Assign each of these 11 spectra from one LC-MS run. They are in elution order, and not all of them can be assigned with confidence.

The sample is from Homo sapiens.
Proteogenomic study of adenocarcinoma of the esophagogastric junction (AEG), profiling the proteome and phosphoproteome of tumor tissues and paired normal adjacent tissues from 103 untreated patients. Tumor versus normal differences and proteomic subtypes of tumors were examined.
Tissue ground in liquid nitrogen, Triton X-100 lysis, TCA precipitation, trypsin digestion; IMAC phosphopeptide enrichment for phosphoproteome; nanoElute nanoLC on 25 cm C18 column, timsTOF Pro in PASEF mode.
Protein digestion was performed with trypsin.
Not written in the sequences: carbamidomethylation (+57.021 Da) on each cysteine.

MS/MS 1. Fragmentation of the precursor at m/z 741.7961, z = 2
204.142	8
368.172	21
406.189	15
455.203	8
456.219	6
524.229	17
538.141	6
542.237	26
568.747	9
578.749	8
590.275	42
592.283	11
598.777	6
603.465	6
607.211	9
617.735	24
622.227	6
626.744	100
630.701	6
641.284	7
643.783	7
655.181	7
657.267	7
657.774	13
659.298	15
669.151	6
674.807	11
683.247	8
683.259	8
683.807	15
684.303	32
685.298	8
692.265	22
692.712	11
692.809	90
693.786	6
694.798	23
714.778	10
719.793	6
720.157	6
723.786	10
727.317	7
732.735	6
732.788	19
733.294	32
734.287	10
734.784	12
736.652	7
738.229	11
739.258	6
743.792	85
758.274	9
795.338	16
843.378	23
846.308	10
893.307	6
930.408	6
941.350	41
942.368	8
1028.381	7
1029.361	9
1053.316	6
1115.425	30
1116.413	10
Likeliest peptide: VMHSSPSS[+79.9663]PSSDGK
Certainty: high, 95%
What each peak is:
204.142	8 = n/a
368.172	21 = b3
406.189	15 = y4
455.203	8 = b4
456.219	6 = n/a
524.229	17 = b5-H2O
538.141	6 = n/a
542.237	26 = b5
568.747	9 = n/a
578.749	8 = n/a
590.275	42 = y6
592.283	11 = n/a
598.777	6 = n/a
603.465	6 = n/a
607.211	9 = n/a
617.735	24 = y12-H2O²⁺
622.227	6 = n/a
626.744	100 = y12²⁺
630.701	6 = n/a
641.284	7 = n/a
643.783	7 = n/a
655.181	7 = n/a
657.267	7 = n/a
657.774	13 = n/a
659.298	15 = y7-H3PO4
669.151	6 = n/a
674.807	11 = n/a
683.247	8 = n/a
683.259	8 = y13-H2O²⁺
683.807	15 = n/a
684.303	32 = n/a
685.298	8 = n/a
692.265	22 = y13²⁺
692.712	11 = n/a
692.809	90 = prec-H3PO4²⁺
693.786	6 = n/a
694.798	23 = n/a
714.778	10 = n/a
719.793	6 = n/a
720.157	6 = n/a
723.786	10 = n/a
727.317	7 = n/a
732.735	6 = n/a
732.788	19 = prec-H2O²⁺
733.294	32 = prec-NH3²⁺
734.287	10 = n/a
734.784	12 = n/a
736.652	7 = n/a
738.229	11 = n/a
739.258	6 = y7-H2O
743.792	85 = n/a
758.274	9 = n/a
795.338	16 = b8-H3PO4
843.378	23 = y9-H3PO4
846.308	10 = n/a
893.307	6 = b8
930.408	6 = y10-H3PO4
941.350	41 = y9
942.368	8 = n/a
1028.381	7 = y10
1029.361	9 = n/a
1053.316	6 = n/a
1115.425	30 = y11
1116.413	10 = n/a

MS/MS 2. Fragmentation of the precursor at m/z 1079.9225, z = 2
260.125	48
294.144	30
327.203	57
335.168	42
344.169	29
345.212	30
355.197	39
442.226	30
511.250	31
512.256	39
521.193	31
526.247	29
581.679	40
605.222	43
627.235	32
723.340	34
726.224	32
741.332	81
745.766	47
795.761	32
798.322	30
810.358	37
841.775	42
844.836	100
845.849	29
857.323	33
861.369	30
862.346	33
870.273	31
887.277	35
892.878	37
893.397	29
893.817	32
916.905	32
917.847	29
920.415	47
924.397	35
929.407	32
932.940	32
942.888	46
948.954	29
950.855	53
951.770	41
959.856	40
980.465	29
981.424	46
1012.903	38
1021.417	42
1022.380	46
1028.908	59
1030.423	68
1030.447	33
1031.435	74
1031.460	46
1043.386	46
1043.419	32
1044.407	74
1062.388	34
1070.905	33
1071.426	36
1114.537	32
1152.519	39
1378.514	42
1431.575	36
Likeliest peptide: SATLS[+79.9663]STESTASEM[+15.9949]QEEM[+15.9949]K
Certainty: low, 60%
Runners-up: SATLSS[+79.9663]TESTASEM[+15.9949]QEEM[+15.9949]K (very low, 25%)
Localization is not certain.
What each peak is (first sequence):
260.125	48 = b3
294.144	30 = y2
327.203	57 = n/a
335.168	42 = n/a
344.169	29 = n/a
345.212	30 = n/a
355.197	39 = b4-H2O
442.226	30 = b5-H3PO4
511.250	31 = n/a
512.256	39 = n/a
521.193	31 = n/a
526.247	29 = n/a
581.679	40 = n/a
605.222	43 = n/a
627.235	32 = b6
723.340	34 = n/a
726.224	32 = n/a
741.332	81 = n/a
745.766	47 = n/a
795.761	32 = n/a
798.322	30 = n/a
810.358	37 = n/a
841.775	42 = n/a
844.836	100 = y15-H3PO4²⁺
845.849	29 = n/a
857.323	33 = b8
861.369	30 = n/a
862.346	33 = n/a
870.273	31 = n/a
887.277	35 = n/a
892.878	37 = n/a
893.397	29 = n/a
893.817	32 = y15²⁺
916.905	32 = n/a
917.847	29 = n/a
920.415	47 = n/a
924.397	35 = n/a
929.407	32 = n/a
932.940	32 = n/a
942.888	46 = n/a
948.954	29 = n/a
950.855	53 = n/a
951.770	41 = n/a
959.856	40 = n/a
980.465	29 = n/a
981.424	46 = n/a
1012.903	38 = n/a
1021.417	42 = n/a
1022.380	46 = n/a
1028.908	59 = n/a
1030.423	68 = n/a
1030.447	33 = n/a
1031.435	74 = n/a
1031.460	46 = n/a
1043.386	46 = y8
1043.419	32 = n/a
1044.407	74 = n/a
1062.388	34 = n/a
1070.905	33 = prec-H2O²⁺
1071.426	36 = prec-NH3²⁺
1114.537	32 = n/a
1152.519	39 = n/a
1378.514	42 = n/a
1431.575	36 = y12

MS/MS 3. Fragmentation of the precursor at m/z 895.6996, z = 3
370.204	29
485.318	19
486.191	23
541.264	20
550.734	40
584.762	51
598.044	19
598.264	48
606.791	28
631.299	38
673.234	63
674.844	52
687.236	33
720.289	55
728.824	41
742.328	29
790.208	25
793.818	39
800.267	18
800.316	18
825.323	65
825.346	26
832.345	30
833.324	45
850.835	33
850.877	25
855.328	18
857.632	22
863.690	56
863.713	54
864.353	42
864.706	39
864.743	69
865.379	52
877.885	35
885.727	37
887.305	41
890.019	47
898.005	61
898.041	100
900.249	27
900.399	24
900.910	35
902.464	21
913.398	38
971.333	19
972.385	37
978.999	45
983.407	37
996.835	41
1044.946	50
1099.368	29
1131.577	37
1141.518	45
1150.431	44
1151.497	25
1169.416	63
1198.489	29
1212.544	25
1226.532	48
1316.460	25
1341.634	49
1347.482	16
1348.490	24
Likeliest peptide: QLQEDQENNLQDNQTSNSS[+79.9663]PCR
Certainty: moderate, 70%
Runners-up: QLQEDQENNLQDNQTSNS[+79.9663]SPCR (very low, 15%)
Localization is not certain.
What each peak is (first sequence):
370.204	29 = b3
485.318	19 = n/a
486.191	23 = n/a
541.264	20 = n/a
550.734	40 = n/a
584.762	51 = n/a
598.044	19 = n/a
598.264	48 = n/a
606.791	28 = n/a
631.299	38 = n/a
673.234	63 = y11²⁺
674.844	52 = n/a
687.236	33 = n/a
720.289	55 = n/a
728.824	41 = n/a
742.328	29 = b6
790.208	25 = n/a
793.818	39 = y13²⁺
800.267	18 = y6
800.316	18 = n/a
825.323	65 = n/a
825.346	26 = n/a
832.345	30 = n/a
833.324	45 = n/a
850.835	33 = y14²⁺
850.877	25 = n/a
855.328	18 = n/a
857.632	22 = n/a
863.690	56 = n/a
863.713	54 = n/a
864.353	42 = n/a
864.706	39 = n/a
864.743	69 = n/a
865.379	52 = n/a
877.885	35 = n/a
885.727	37 = n/a
887.305	41 = y7
890.019	47 = prec-NH3³⁺
898.005	61 = n/a
898.041	100 = n/a
900.249	27 = n/a
900.399	24 = n/a
900.910	35 = n/a
902.464	21 = n/a
913.398	38 = n/a
971.333	19 = y8-NH3
972.385	37 = y16²⁺
978.999	45 = n/a
983.407	37 = n/a
996.835	41 = n/a
1044.946	50 = y18-H3PO4²⁺
1099.368	29 = y9-NH3
1131.577	37 = n/a
1141.518	45 = n/a
1150.431	44 = n/a
1151.497	25 = n/a
1169.416	63 = n/a
1198.489	29 = n/a
1212.544	25 = b10
1226.532	48 = n/a
1316.460	25 = n/a
1341.634	49 = n/a
1347.482	16 = n/a
1348.490	24 = n/a

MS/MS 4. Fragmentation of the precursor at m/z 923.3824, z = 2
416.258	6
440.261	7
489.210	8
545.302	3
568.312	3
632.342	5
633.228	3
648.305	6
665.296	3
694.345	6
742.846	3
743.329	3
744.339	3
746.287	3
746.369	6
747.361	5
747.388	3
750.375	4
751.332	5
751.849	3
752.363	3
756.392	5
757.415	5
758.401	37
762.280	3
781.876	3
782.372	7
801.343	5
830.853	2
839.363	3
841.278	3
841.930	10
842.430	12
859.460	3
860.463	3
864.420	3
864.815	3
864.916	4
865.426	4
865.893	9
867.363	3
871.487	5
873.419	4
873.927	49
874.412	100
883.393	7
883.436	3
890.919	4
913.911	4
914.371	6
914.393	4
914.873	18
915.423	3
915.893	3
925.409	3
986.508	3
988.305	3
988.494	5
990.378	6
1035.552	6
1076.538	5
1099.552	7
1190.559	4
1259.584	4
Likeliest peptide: TQSSS[+79.9663]CEDLPSTTQPK
Certainty: very low, 35%
Runners-up: T[+79.9663]QSSSCEDLPSTTQPK (very low, 25%); TQS[+79.9663]SSCEDLPSTTQPK (very low, 15%); TQSS[+79.9663]SCEDLPSTTQPK (very low, 15%)
Localization is not certain.
What each peak is (first sequence):
416.258	6 = n/a
440.261	7 = n/a
489.210	8 = n/a
545.302	3 = n/a
568.312	3 = n/a
632.342	5 = n/a
633.228	3 = b6-H3PO4
648.305	6 = n/a
665.296	3 = n/a
694.345	6 = n/a
742.846	3 = n/a
743.329	3 = n/a
744.339	3 = n/a
746.287	3 = n/a
746.369	6 = n/a
747.361	5 = n/a
747.388	3 = n/a
750.375	4 = n/a
751.332	5 = n/a
751.849	3 = n/a
752.363	3 = n/a
756.392	5 = n/a
757.415	5 = n/a
758.401	37 = y7
762.280	3 = b7-H3PO4
781.876	3 = n/a
782.372	7 = n/a
801.343	5 = n/a
830.853	2 = n/a
839.363	3 = n/a
841.278	3 = n/a
841.930	10 = n/a
842.430	12 = n/a
859.460	3 = n/a
860.463	3 = n/a
864.420	3 = n/a
864.815	3 = n/a
864.916	4 = n/a
865.426	4 = n/a
865.893	9 = n/a
867.363	3 = n/a
871.487	5 = y8
873.419	4 = n/a
873.927	49 = n/a
874.412	100 = n/a
883.393	7 = n/a
883.436	3 = n/a
890.919	4 = n/a
913.911	4 = n/a
914.371	6 = prec-H2O²⁺
914.393	4 = n/a
914.873	18 = prec-NH3²⁺
915.423	3 = n/a
915.893	3 = n/a
925.409	3 = n/a
986.508	3 = y9
988.305	3 = n/a
988.494	5 = n/a
990.378	6 = b9-H3PO4
1035.552	6 = n/a
1076.538	5 = n/a
1099.552	7 = n/a
1190.559	4 = n/a
1259.584	4 = n/a

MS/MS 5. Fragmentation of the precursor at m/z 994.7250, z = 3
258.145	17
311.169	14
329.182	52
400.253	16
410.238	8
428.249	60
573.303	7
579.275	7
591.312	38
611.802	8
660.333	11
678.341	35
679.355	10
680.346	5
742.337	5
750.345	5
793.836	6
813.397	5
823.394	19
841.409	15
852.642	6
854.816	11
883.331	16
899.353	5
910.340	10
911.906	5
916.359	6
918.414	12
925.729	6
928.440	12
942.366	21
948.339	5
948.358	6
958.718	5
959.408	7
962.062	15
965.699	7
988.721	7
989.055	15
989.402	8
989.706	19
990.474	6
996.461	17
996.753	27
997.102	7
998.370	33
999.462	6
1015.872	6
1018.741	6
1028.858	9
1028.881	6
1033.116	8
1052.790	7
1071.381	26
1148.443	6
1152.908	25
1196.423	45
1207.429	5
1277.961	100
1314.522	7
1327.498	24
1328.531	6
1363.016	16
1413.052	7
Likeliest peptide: SAVAVYSYSCEGPEEESEDDS[+79.9663]HLEGR
Certainty: low, 60%
Runners-up: SAVAVYSYSCEGPEEES[+79.9663]EDDSHLEGR (very low, 30%)
Localization is not certain.
What each peak is (first sequence):
258.145	17 = b3
311.169	14 = b4-H2O
329.182	52 = b4
400.253	16 = a5
410.238	8 = b5-H2O
428.249	60 = b5
573.303	7 = b6-H2O
579.275	7 = n/a
591.312	38 = b6
611.802	8 = n/a
660.333	11 = b7-H2O
678.341	35 = b7
679.355	10 = n/a
680.346	5 = y6-H3PO4
742.337	5 = n/a
750.345	5 = n/a
793.836	6 = n/a
813.397	5 = n/a
823.394	19 = b8-H2O
841.409	15 = b8
852.642	6 = n/a
854.816	11 = y14²⁺
883.331	16 = y15²⁺
899.353	5 = n/a
910.340	10 = n/a
911.906	5 = n/a
916.359	6 = n/a
918.414	12 = n/a
925.729	6 = n/a
928.440	12 = b9
942.366	21 = n/a
948.339	5 = n/a
948.358	6 = n/a
958.718	5 = n/a
959.408	7 = n/a
962.062	15 = prec-H3PO4³⁺
965.699	7 = n/a
988.721	7 = prec-H2O³⁺
989.055	15 = prec-NH3³⁺
989.402	8 = n/a
989.706	19 = n/a
990.474	6 = n/a
996.461	17 = n/a
996.753	27 = n/a
997.102	7 = n/a
998.370	33 = n/a
999.462	6 = n/a
1015.872	6 = n/a
1018.741	6 = n/a
1028.858	9 = n/a
1028.881	6 = n/a
1033.116	8 = n/a
1052.790	7 = n/a
1071.381	26 = y18²⁺
1148.443	6 = n/a
1152.908	25 = y19²⁺
1196.423	45 = y20²⁺
1207.429	5 = y10-NH3
1277.961	100 = y21²⁺
1314.522	7 = n/a
1327.498	24 = y22²⁺
1328.531	6 = n/a
1363.016	16 = y23²⁺
1413.052	7 = n/a

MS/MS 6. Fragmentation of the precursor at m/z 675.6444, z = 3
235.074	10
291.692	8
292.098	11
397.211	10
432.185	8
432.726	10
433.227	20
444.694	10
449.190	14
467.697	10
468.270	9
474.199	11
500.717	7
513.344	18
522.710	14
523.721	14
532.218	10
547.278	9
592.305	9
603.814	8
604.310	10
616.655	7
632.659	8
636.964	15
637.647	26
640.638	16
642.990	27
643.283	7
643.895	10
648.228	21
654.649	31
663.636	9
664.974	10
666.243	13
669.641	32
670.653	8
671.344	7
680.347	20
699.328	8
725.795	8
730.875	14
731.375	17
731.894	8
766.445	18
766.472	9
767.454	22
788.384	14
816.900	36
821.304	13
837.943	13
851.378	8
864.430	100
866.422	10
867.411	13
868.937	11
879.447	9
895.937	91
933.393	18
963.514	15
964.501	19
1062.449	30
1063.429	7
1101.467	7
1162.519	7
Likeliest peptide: SM[+15.9949]GTGDTPGLEVPSS[+79.9663]PLRK
Certainty: moderate, 80%
Runners-up: SM[+15.9949]GTGDTPGLEVPS[+79.9663]SPLRK (very low, 15%)
Localization is not certain.
What each peak is (first sequence):
235.074	10 = b2
291.692	8 = y5-H3PO4²⁺
292.098	11 = b3
397.211	10 = n/a
432.185	8 = n/a
432.726	10 = y7²⁺
433.227	20 = n/a
444.694	10 = n/a
449.190	14 = n/a
467.697	10 = n/a
468.270	9 = n/a
474.199	11 = n/a
500.717	7 = n/a
513.344	18 = y4
522.710	14 = n/a
523.721	14 = n/a
532.218	10 = n/a
547.278	9 = n/a
592.305	9 = n/a
603.814	8 = n/a
604.310	10 = n/a
616.655	7 = n/a
632.659	8 = n/a
636.964	15 = n/a
637.647	26 = n/a
640.638	16 = n/a
642.990	27 = prec-H3PO4³⁺
643.283	7 = n/a
643.895	10 = n/a
648.228	21 = b7-H2O
654.649	31 = n/a
663.636	9 = n/a
664.974	10 = n/a
666.243	13 = b7
669.641	32 = prec-H2O³⁺
670.653	8 = n/a
671.344	7 = y12-H2O²⁺
680.347	20 = y5
699.328	8 = n/a
725.795	8 = n/a
730.875	14 = y13²⁺
731.375	17 = y13²⁺ isotope
731.894	8 = n/a
766.445	18 = y7-H3PO4
766.472	9 = n/a
767.454	22 = n/a
788.384	14 = y14²⁺
816.900	36 = y15²⁺
821.304	13 = n/a
837.943	13 = n/a
851.378	8 = n/a
864.430	100 = y7
866.422	10 = n/a
867.411	13 = y16²⁺
868.937	11 = n/a
879.447	9 = n/a
895.937	91 = y17²⁺
933.393	18 = b10
963.514	15 = y8
964.501	19 = n/a
1062.449	30 = b11
1063.429	7 = n/a
1101.467	7 = n/a
1162.519	7 = n/a

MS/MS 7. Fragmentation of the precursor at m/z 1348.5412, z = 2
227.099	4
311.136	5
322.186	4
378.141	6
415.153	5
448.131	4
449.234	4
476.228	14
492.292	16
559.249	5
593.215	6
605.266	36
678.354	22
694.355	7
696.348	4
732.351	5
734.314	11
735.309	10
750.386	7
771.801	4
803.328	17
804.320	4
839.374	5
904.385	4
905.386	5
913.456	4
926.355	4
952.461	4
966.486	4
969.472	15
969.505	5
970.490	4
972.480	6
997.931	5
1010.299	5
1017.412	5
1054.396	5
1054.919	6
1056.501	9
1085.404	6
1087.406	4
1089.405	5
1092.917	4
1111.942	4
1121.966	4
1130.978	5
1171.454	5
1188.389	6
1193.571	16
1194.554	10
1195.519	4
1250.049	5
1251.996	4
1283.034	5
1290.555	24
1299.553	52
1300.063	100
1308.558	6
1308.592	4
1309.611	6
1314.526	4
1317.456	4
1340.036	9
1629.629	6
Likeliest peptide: [-17.0265]-QVQHEES[+79.9663]TEGEADHSGYAGELGFR
Certainty: moderate, 70%
Runners-up: [-17.0265]-QVQHEEST[+79.9663]EGEADHSGYAGELGFR (very low, 25%)
Localization is not certain.
What each peak is (first sequence):
227.099	4 = n/a
311.136	5 = n/a
322.186	4 = y2
378.141	6 = n/a
415.153	5 = n/a
448.131	4 = n/a
449.234	4 = n/a
476.228	14 = b4
492.292	16 = y4
559.249	5 = n/a
593.215	6 = n/a
605.266	36 = b5
678.354	22 = y6
694.355	7 = n/a
696.348	4 = n/a
732.351	5 = n/a
734.314	11 = b6
735.309	10 = n/a
750.386	7 = n/a
771.801	4 = b14-H3PO4²⁺
803.328	17 = b7-H3PO4
804.320	4 = n/a
839.374	5 = n/a
904.385	4 = b8-H3PO4
905.386	5 = n/a
913.456	4 = n/a
926.355	4 = n/a
952.461	4 = y9-NH3
966.486	4 = n/a
969.472	15 = y9
969.505	5 = n/a
970.490	4 = n/a
972.480	6 = n/a
997.931	5 = n/a
1010.299	5 = n/a
1017.412	5 = n/a
1054.396	5 = n/a
1054.919	6 = n/a
1056.501	9 = y10
1085.404	6 = n/a
1087.406	4 = n/a
1089.405	5 = n/a
1092.917	4 = n/a
1111.942	4 = n/a
1121.966	4 = n/a
1130.978	5 = n/a
1171.454	5 = n/a
1188.389	6 = n/a
1193.571	16 = y11
1194.554	10 = n/a
1195.519	4 = n/a
1250.049	5 = n/a
1251.996	4 = n/a
1283.034	5 = n/a
1290.555	24 = n/a
1299.553	52 = prec-H3PO4²⁺
1300.063	100 = prec-H3PO4²⁺ isotope
1308.558	6 = n/a
1308.592	4 = y12
1309.611	6 = n/a
1314.526	4 = n/a
1317.456	4 = b11
1340.036	9 = prec-NH3²⁺
1629.629	6 = b15-H3PO4

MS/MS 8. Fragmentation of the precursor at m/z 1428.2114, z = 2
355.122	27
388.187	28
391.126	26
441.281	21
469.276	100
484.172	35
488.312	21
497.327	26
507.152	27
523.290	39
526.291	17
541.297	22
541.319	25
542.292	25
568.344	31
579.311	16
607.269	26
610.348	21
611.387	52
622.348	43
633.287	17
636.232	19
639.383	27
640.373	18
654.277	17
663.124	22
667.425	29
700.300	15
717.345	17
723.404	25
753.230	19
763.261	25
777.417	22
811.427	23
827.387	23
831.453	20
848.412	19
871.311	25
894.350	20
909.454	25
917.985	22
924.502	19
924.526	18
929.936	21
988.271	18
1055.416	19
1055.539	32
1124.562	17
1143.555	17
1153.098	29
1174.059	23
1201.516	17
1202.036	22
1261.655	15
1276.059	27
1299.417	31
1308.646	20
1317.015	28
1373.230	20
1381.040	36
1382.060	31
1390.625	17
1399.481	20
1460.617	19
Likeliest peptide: VAVNALAVGEPGTASKPAS[+79.9663]PIGGPTQEEK
Certainty: low, 45%
Runners-up: VAVNALAVGEPGTASKPASPIGGPT[+79.9663]QEEK (very low, 15%)
Localization is not certain.
What each peak is (first sequence):
355.122	27 = n/a
388.187	28 = n/a
391.126	26 = n/a
441.281	21 = n/a
469.276	100 = n/a
484.172	35 = n/a
488.312	21 = n/a
497.327	26 = n/a
507.152	27 = n/a
523.290	39 = n/a
526.291	17 = n/a
541.297	22 = n/a
541.319	25 = n/a
542.292	25 = n/a
568.344	31 = b6
579.311	16 = n/a
607.269	26 = n/a
610.348	21 = n/a
611.387	52 = a7
622.348	43 = n/a
633.287	17 = n/a
636.232	19 = n/a
639.383	27 = b7
640.373	18 = n/a
654.277	17 = n/a
663.124	22 = n/a
667.425	29 = n/a
700.300	15 = n/a
717.345	17 = n/a
723.404	25 = n/a
753.230	19 = n/a
763.261	25 = n/a
777.417	22 = n/a
811.427	23 = n/a
827.387	23 = y8-H2O
831.453	20 = n/a
848.412	19 = n/a
871.311	25 = n/a
894.350	20 = n/a
909.454	25 = n/a
917.985	22 = n/a
924.502	19 = n/a
924.526	18 = b10
929.936	21 = n/a
988.271	18 = n/a
1055.416	19 = n/a
1055.539	32 = y10
1124.562	17 = y11-H3PO4
1143.555	17 = n/a
1153.098	29 = b25-H2O²⁺
1174.059	23 = n/a
1201.516	17 = n/a
1202.036	22 = n/a
1261.655	15 = n/a
1276.059	27 = n/a
1299.417	31 = n/a
1308.646	20 = n/a
1317.015	28 = n/a
1373.230	20 = n/a
1381.040	36 = n/a
1382.060	31 = n/a
1390.625	17 = y13
1399.481	20 = n/a
1460.617	19 = n/a

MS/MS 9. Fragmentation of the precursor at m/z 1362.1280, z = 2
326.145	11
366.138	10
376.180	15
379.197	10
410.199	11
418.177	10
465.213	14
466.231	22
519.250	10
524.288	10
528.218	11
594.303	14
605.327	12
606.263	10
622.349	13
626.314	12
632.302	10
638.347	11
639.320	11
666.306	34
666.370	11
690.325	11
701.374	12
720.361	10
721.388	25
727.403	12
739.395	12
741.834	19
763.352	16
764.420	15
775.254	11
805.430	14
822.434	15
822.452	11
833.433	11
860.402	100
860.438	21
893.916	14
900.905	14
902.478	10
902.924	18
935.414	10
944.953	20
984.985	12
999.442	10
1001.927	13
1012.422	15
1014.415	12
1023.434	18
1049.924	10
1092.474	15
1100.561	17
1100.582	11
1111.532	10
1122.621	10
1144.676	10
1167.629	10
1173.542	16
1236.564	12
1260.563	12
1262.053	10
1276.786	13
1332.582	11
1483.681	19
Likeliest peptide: ATLGPTPTTPPQPPDPS[+79.9663]QPPPGPMQH
Certainty: very low, 30%
Runners-up: ATLGPTPTT[+79.9663]PPQPPDPSQPPPGPMQH (very low, 25%)
Localization is not certain.
What each peak is (first sequence):
326.145	11 = n/a
366.138	10 = n/a
376.180	15 = n/a
379.197	10 = n/a
410.199	11 = n/a
418.177	10 = n/a
465.213	14 = n/a
466.231	22 = n/a
519.250	10 = n/a
524.288	10 = n/a
528.218	11 = n/a
594.303	14 = n/a
605.327	12 = n/a
606.263	10 = n/a
622.349	13 = n/a
626.314	12 = n/a
632.302	10 = internal PPQPPD
638.347	11 = b7
639.320	11 = n/a
666.306	34 = y6
666.370	11 = n/a
690.325	11 = n/a
701.374	12 = n/a
720.361	10 = n/a
721.388	25 = b8-H2O
727.403	12 = n/a
739.395	12 = b8
741.834	19 = n/a
763.352	16 = y7
764.420	15 = n/a
775.254	11 = n/a
805.430	14 = n/a
822.434	15 = b9-H2O
822.452	11 = n/a
833.433	11 = n/a
860.402	100 = y8
860.438	21 = n/a
893.916	14 = n/a
900.905	14 = n/a
902.478	10 = n/a
902.924	18 = n/a
935.414	10 = n/a
944.953	20 = n/a
984.985	12 = n/a
999.442	10 = n/a
1001.927	13 = n/a
1012.422	15 = n/a
1014.415	12 = n/a
1023.434	18 = n/a
1049.924	10 = n/a
1092.474	15 = n/a
1100.561	17 = n/a
1100.582	11 = n/a
1111.532	10 = n/a
1122.621	10 = n/a
1144.676	10 = n/a
1167.629	10 = n/a
1173.542	16 = n/a
1236.564	12 = n/a
1260.563	12 = n/a
1262.053	10 = n/a
1276.786	13 = n/a
1332.582	11 = n/a
1483.681	19 = n/a

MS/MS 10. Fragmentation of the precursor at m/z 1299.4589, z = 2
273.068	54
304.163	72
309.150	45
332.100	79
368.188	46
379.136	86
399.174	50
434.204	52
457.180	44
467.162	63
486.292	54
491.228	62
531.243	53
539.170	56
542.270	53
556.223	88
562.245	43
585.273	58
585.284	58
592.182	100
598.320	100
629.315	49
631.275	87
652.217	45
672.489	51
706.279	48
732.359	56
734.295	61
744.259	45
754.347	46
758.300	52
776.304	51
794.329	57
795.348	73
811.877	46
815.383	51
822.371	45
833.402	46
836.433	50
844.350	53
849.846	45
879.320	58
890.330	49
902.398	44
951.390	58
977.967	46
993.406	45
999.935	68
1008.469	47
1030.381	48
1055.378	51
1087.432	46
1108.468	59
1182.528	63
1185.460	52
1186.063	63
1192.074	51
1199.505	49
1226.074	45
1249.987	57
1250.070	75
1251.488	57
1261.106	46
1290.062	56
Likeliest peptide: EMDESLANLS[+79.9663]EDEYYS[+79.9663]EEER
Certainty: moderate, 80%
Runners-up: EMDES[+79.9663]LANLSEDEYYS[+79.9663]EEER (very low, 10%)
Localization is not certain.
What each peak is (first sequence):
273.068	54 = n/a
304.163	72 = y2
309.150	45 = n/a
332.100	79 = n/a
368.188	46 = n/a
379.136	86 = n/a
399.174	50 = n/a
434.204	52 = n/a
457.180	44 = n/a
467.162	63 = n/a
486.292	54 = n/a
491.228	62 = n/a
531.243	53 = n/a
539.170	56 = n/a
542.270	53 = n/a
556.223	88 = n/a
562.245	43 = y4
585.273	58 = n/a
585.284	58 = n/a
592.182	100 = b5
598.320	100 = n/a
629.315	49 = n/a
631.275	87 = y5-H3PO4
652.217	45 = n/a
672.489	51 = n/a
706.279	48 = n/a
732.359	56 = n/a
734.295	61 = n/a
744.259	45 = n/a
754.347	46 = n/a
758.300	52 = b7-H2O
776.304	51 = b7
794.329	57 = y6-H3PO4
795.348	73 = n/a
811.877	46 = n/a
815.383	51 = n/a
822.371	45 = n/a
833.402	46 = n/a
836.433	50 = n/a
844.350	53 = n/a
849.846	45 = n/a
879.320	58 = n/a
890.330	49 = n/a
902.398	44 = n/a
951.390	58 = n/a
977.967	46 = n/a
993.406	45 = n/a
999.935	68 = n/a
1008.469	47 = n/a
1030.381	48 = n/a
1055.378	51 = y7
1087.432	46 = n/a
1108.468	59 = n/a
1182.528	63 = n/a
1185.460	52 = n/a
1186.063	63 = n/a
1192.074	51 = n/a
1199.505	49 = n/a
1226.074	45 = n/a
1249.987	57 = n/a
1250.070	75 = n/a
1251.488	57 = n/a
1261.106	46 = n/a
1290.062	56 = n/a

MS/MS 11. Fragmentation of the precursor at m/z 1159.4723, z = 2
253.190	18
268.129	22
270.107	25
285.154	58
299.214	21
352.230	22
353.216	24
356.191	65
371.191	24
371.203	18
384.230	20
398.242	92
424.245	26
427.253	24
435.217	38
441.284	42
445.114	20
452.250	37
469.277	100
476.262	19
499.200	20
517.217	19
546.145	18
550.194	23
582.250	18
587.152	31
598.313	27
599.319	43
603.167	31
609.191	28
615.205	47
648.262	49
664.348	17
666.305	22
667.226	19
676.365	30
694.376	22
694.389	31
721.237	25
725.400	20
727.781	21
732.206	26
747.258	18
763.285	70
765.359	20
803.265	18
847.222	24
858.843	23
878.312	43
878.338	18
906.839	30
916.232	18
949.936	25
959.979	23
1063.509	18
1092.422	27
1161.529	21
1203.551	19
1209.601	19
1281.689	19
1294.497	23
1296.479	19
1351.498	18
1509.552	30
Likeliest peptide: NGILAIEGTGSDVDDDMS[+79.9663]GDEK
Certainty: very high, 99%
What each peak is:
253.190	18 = n/a
268.129	22 = b3-NH3
270.107	25 = n/a
285.154	58 = b3
299.214	21 = n/a
352.230	22 = n/a
353.216	24 = n/a
356.191	65 = n/a
371.191	24 = internal AIEG
371.203	18 = n/a
384.230	20 = n/a
398.242	92 = b4
424.245	26 = n/a
427.253	24 = internal LAIE
435.217	38 = n/a
441.284	42 = a5
445.114	20 = n/a
452.250	37 = b5-NH3
469.277	100 = b5
476.262	19 = n/a
499.200	20 = n/a
517.217	19 = y5-H3PO4
546.145	18 = n/a
550.194	23 = n/a
582.250	18 = n/a
587.152	31 = n/a
598.313	27 = n/a
599.319	43 = n/a
603.167	31 = n/a
609.191	28 = n/a
615.205	47 = y5
648.262	49 = y6-H3PO4
664.348	17 = n/a
666.305	22 = n/a
667.226	19 = n/a
676.365	30 = n/a
694.376	22 = b7-NH3
694.389	31 = n/a
721.237	25 = n/a
725.400	20 = n/a
727.781	21 = n/a
732.206	26 = n/a
747.258	18 = n/a
763.285	70 = y7-H3PO4
765.359	20 = n/a
803.265	18 = n/a
847.222	24 = n/a
858.843	23 = n/a
878.312	43 = y8-H3PO4
878.338	18 = n/a
906.839	30 = n/a
916.232	18 = n/a
949.936	25 = n/a
959.979	23 = n/a
1063.509	18 = n/a
1092.422	27 = y10-H3PO4
1161.529	21 = n/a
1203.551	19 = n/a
1209.601	19 = b13-H2O
1281.689	19 = n/a
1294.497	23 = y12-H3PO4
1296.479	19 = n/a
1351.498	18 = y13-H3PO4
1509.552	30 = y15-H3PO4